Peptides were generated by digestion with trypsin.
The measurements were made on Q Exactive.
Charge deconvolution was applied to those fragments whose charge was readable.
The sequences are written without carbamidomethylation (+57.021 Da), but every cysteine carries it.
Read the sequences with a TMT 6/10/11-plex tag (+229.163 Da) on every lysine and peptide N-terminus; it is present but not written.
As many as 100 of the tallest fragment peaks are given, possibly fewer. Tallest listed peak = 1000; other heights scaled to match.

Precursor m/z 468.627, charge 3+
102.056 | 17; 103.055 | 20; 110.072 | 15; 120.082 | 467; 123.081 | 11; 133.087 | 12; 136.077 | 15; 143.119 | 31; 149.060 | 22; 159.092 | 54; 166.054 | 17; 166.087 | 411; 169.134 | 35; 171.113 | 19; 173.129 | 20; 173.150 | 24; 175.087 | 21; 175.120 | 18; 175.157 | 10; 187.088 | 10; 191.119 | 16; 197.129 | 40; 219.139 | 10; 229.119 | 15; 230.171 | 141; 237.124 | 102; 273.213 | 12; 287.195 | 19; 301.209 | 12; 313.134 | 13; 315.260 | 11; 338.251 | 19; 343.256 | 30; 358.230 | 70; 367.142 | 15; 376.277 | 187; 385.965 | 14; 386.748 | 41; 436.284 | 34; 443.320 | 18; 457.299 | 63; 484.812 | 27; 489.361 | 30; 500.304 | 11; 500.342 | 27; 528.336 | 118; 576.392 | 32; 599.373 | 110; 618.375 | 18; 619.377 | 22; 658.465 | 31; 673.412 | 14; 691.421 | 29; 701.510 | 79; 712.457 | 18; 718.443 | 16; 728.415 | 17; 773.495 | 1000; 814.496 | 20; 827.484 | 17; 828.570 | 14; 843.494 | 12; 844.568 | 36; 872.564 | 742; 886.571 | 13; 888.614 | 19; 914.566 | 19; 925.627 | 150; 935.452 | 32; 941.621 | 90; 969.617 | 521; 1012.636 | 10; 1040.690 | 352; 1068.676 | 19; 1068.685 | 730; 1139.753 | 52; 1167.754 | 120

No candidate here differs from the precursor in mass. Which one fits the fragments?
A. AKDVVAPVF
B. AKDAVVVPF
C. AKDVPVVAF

Answer: C, AKDVPVVAF.

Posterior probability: 0.99
Fragment assignments: 120.08 is imm F; 143.12 is internal VA-CO; 166.09 is y1; 169.13 is internal VP-CO; 171.11 is internal VA; 197.13 is internal VP; 230.17 is whole tag; 237.12 is y2; 273.21 is a1; 301.21 is b1; 658.47 is b2; 773.50 is b3; 844.57 is a4; 872.56 is b4; 941.62 is a5; 969.62 is b5; 1040.69 is a6; 1068.69 is b6; 1139.75 is a7; 1167.75 is b7